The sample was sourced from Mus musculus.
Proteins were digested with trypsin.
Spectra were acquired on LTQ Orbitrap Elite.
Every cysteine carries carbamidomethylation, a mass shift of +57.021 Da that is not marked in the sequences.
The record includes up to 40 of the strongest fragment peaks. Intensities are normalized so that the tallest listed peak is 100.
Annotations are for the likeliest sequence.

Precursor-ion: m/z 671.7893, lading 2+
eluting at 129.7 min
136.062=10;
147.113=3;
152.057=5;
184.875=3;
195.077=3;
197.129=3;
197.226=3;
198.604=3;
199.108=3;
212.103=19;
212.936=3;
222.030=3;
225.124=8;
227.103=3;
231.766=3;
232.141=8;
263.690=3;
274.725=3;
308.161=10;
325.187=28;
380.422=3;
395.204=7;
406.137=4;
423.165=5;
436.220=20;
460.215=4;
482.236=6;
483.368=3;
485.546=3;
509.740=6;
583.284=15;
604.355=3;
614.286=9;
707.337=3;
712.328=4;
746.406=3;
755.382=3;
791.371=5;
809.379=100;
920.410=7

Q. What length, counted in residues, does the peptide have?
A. Its length is 11 residues.

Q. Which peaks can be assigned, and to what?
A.
m/z 232.141: y2
m/z 395.204: y3
m/z 482.236: y4
m/z 583.284: y5
m/z 712.328: y6
m/z 809.379: y7
m/z 225.124: b2
m/z 406.137: b3
m/z 791.371: y7-H2O
m/z 920.410: y8-NH3
m/z 460.215: y8-H2O²⁺
m/z 308.161: b3-H3PO4
m/z 436.220: b4-H3PO4
m/z 197.129: a2
m/z 199.108: int(PE-CO)
m/z 227.103: int(PE)
m/z 423.165: int(LT[Phospho]Q)

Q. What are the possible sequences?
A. [Gln->pyro-Glu]-QLT[Phospho]QPETSYGR (99%)

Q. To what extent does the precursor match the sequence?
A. By calculation the m/z is 671.7874, which means an error of +2.9 ppm.